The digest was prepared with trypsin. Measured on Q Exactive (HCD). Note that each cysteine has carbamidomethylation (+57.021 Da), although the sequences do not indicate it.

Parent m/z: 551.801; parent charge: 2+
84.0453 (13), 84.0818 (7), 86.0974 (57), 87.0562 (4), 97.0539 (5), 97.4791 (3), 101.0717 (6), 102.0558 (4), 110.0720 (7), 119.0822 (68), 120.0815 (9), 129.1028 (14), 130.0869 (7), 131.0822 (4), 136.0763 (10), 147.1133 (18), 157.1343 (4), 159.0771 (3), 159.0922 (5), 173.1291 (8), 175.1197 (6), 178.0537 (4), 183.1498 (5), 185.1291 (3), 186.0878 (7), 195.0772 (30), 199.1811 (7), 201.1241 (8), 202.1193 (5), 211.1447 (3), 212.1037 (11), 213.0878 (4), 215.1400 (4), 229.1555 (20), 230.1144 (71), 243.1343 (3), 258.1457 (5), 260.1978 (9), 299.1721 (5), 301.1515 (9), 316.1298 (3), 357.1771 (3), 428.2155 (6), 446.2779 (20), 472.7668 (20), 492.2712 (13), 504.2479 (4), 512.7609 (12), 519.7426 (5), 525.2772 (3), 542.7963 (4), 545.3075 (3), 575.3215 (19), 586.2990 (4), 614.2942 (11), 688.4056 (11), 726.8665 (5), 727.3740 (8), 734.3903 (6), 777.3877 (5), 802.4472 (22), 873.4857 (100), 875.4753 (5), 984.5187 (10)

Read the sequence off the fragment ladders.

The precursor at m/z 551.801, charge 2+, has a neutral mass of 1101.587 Da.

Starting from water plus a proton (19.018), the y series reads from the C-terminus:
y1 147.1133: +128.0955 = K
y2 260.1978: +113.0845 = L/I
y3 446.2779: +186.0801 = W
y4 575.3215: +129.0436 = E
y5 688.4056: +113.0841 = L/I
y6 802.4472: +114.0416 = N
y7 873.4857: +71.0385 = A
Gap from the last y ion to MH+: 229.11 = possibly Q + T

b series | from N-terminus | start H+ (1.007):
b2 230.1144: +229.1071 = possibly Q + T
b3 301.1515: +71.0371 = A

Reading, N- to C-terminus: [gap 229.1071]ANLEWLK (unresolved stretches are given as masses). Read L as L or I.

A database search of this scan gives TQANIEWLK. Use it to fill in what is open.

TQ weighs 229.106, for the gap of 229.1071.
Total: 1101.582 Da calculated, 1101.587 Da from the precursor.

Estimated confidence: 99%
Assignments:
mz,ion
84.0453,E-H2O immonium
84.0818,K-NH3 immonium
86.0974,L/I immonium
87.0562,N immonium
101.0717,Q immonium
102.0558,E immonium
129.1028,y1-H2O
130.0869,y1-NH3
147.1133,y1
159.0922,W immonium
186.0878,internal-AN
202.1193,a2
212.1037,b2-H2O
213.0878,b2-NH3
215.1400,internal-IE-CO
230.1144,b2
243.1343,internal-IE
260.1978,y2
299.1721,internal-ANI
301.1515,b3
316.1298,internal-EW
357.1771,internal-NIE
428.2155,internal-ANIE
446.2779,y3
492.2712,y8-H2O^2
542.7963,precursor-H2O^2
575.3215,y4
688.4056,y5
802.4472,y6
873.4857,y7
984.5187,y8-NH3